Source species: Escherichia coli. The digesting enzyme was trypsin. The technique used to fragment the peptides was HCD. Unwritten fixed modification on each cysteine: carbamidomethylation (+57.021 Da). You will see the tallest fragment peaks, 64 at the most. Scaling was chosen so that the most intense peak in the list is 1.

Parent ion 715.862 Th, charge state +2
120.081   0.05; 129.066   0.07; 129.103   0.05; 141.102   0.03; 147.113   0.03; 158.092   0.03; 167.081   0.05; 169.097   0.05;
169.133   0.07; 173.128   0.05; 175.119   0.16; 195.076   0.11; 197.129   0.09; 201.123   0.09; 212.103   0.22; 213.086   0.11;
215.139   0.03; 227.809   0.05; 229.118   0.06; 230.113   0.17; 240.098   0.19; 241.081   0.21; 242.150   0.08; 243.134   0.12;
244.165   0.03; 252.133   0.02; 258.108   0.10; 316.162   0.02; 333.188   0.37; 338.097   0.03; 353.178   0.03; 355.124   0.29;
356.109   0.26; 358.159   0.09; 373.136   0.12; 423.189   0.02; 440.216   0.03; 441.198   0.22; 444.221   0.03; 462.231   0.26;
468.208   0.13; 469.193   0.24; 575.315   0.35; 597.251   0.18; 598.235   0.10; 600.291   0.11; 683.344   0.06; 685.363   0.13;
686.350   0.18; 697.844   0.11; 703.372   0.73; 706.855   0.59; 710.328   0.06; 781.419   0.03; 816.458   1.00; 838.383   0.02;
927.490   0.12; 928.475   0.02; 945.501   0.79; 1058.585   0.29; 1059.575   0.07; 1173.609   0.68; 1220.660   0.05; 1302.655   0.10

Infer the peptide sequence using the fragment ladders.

Precursor m/z = 715.862, charge = 2+, neutral mass = 1429.709 Da.

Start at 19.018 (water plus a proton) and follow the y series from the C-terminus:
y1 175.119: +156.101 = R
y3 333.188: +158.069 = a gap (could be A + S, or G + T, in either order)
y4 462.231: +129.043 = E
y5 575.315: +113.084 = L/I
y6 703.372: +128.057 = Q
y7 816.458: +113.086 = L/I
y8 945.501: +129.043 = E
y9 1058.585: +113.084 = L/I
y10 1173.609: +115.024 = D
y11 1302.655: +129.046 = E
Difference between MH+ and the last y ion: 128.06 = Q

Stepping through the b ions from the N-terminus, beginning from a proton (1.007):
b2 258.108: +257.101 = a gap (could be A + W, or C(+57.02) + P, or E + Q, in either order)
b3 373.136: +115.028 = D

Result: QEDLELQLE<gap 158.069>R, incomplete where a mass is shown. Mass does not tell L from I, so L stands for either.

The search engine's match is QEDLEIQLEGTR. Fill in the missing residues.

- GT: calculated 158.069, observed 158.069
The whole peptide comes to 1429.705 Da, against 1429.709 measured.

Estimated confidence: 99%
Matched peaks:
158.092: y1-NH3
175.119: y1
201.123: DL-CO internal
215.139: LE-CO internal
229.118: DL internal
230.113: a2
240.098: b2-H2O
241.081: b2-NH3
242.150: IQ internal
243.134: LE internal
258.108: b2
316.162: y3-NH3
333.188: y3
355.124: b3-H2O
356.109: b3-NH3
358.159: EDL internal
373.136: b3
444.221: y4-H2O
462.231: y4
468.208: b4-H2O
469.193: b4-NH3
575.315: y5
597.251: b5-H2O
598.235: b5-NH3
685.363: y6-H2O
686.350: y6-NH3
703.372: y6
706.855: precursor-H2O^2
816.458: y7
927.490: y8-H2O
928.475: y8-NH3
945.501: y8
1058.585: y9
1173.609: y10
1302.655: y11